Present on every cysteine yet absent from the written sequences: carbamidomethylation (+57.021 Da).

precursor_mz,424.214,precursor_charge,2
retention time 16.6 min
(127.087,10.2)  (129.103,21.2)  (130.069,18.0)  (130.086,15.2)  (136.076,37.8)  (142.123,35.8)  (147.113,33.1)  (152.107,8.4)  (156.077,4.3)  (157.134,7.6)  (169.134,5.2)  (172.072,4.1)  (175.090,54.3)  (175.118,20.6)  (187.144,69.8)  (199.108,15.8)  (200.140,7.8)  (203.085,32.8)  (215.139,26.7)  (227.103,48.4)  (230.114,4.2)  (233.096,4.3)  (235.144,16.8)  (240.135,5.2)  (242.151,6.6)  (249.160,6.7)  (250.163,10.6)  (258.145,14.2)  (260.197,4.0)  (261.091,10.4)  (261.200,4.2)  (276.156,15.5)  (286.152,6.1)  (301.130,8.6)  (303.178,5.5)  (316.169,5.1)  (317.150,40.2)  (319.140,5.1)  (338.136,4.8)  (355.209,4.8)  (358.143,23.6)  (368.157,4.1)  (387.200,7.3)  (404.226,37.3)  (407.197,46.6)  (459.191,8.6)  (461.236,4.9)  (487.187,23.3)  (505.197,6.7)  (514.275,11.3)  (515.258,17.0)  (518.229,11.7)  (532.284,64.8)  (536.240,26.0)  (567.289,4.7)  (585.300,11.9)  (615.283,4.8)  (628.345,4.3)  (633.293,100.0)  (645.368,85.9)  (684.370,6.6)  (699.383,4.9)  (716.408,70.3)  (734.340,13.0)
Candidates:
1. ITPEMEK, probability 99%
Modifications: none | Bonds covered: 6 of 6 | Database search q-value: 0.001 | Precursor neutral mass: 846.413 Da | Stretches of unproven order: none
Interpreted peaks:
129.103 → y1-H2O+
130.086 → y1-NH3+
147.113 → y1+
187.144 → a2+
215.139 → b2+
258.145 → y2-H2O+
276.156 → y2+
317.150 → y5++
358.143 → internal PEM
407.197 → y3+
459.191 → internal TPEM
487.187 → internal PEME
518.229 → y4-H2O+
536.240 → y4+
615.283 → y5-H2O+
633.293 → y5+
734.340 → y6+

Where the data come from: The material is from Moorella thermoacetica ATCC 39073. Recorded for this sample: strain: ATCC 39073. The digestion used trypsin. MS2 spectra: HCD, acquired on Orbitrap Fusion Lumos.